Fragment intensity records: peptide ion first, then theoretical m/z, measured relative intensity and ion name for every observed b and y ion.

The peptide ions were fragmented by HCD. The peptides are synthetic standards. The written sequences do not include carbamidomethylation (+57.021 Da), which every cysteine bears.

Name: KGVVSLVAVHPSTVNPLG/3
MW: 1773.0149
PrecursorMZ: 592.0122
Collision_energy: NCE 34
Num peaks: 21
186.124 1 b2
189.123 2 y2
285.192 3 b3
286.176 13 y3
342.226 1 b7²⁺
377.745 1 b8²⁺
384.261 5 b4
400.219 1 y4
495.808 5 b10²⁺
544.335 1 b11²⁺
584.377 6 b6
587.851 5 b12²⁺
638.375 17 b13²⁺
683.445 4 b7
687.909 19 b14²⁺
695.888 1 y14²⁺
744.930 100 b15²⁺
745.422 76 y15²⁺
754.482 2 b8
853.551 4 b9
990.609 8 b10

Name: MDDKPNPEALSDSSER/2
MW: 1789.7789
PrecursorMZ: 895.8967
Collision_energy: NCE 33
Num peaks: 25
175.119 9 y1
247.075 8 b2
362.102 20 b3
391.194 3 y3
478.226 30 y4
490.197 9 b4
545.754 4 y10²⁺
587.249 4 b5
593.253 3 y5
651.302 6 y12²⁺
680.285 12 y6
701.292 10 b6
715.350 11 y13²⁺
772.863 14 y14²⁺
793.369 10 y7
830.376 2 y15²⁺
864.406 18 y8
927.388 2 b8
993.448 4 y9
998.425 2 b9
1090.501 52 y10
1111.509 2 b10
1204.544 11 y11
1301.597 100 y12
1313.568 5 b12

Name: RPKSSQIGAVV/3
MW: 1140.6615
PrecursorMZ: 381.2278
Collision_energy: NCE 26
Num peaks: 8
118.086 100 y1
217.155 7 y2
254.161 9 b2
427.746 15 b8²⁺
463.264 39 b9²⁺
512.799 11 b10²⁺
684.379 12 b6
925.521 43 b9

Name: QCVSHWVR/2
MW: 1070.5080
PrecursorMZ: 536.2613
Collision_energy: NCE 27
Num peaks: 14
175.119 47 y1
274.187 31 y2
289.096 39 b2
299.166 14 y4²⁺
342.682 22 y5²⁺
388.165 11 b3
392.217 11 y6²⁺
460.267 64 y3
472.232 33 y7²⁺
597.326 58 y4
612.256 5 b5
684.358 100 y5
783.426 98 y6
943.457 23 y7

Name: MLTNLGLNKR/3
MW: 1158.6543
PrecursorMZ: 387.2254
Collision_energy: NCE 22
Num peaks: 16
175.119 3 y1
245.132 9 b2
265.674 1 y4²⁺
294.185 2 y5²⁺
303.214 1 y2
346.180 1 b3
350.727 4 y6²⁺
407.748 10 y7²⁺
417.257 5 y3
458.272 100 y8²⁺
514.814 75 y9²⁺
530.341 2 y4
587.362 18 y5
700.446 7 y6
814.489 4 y7
915.537 1 y8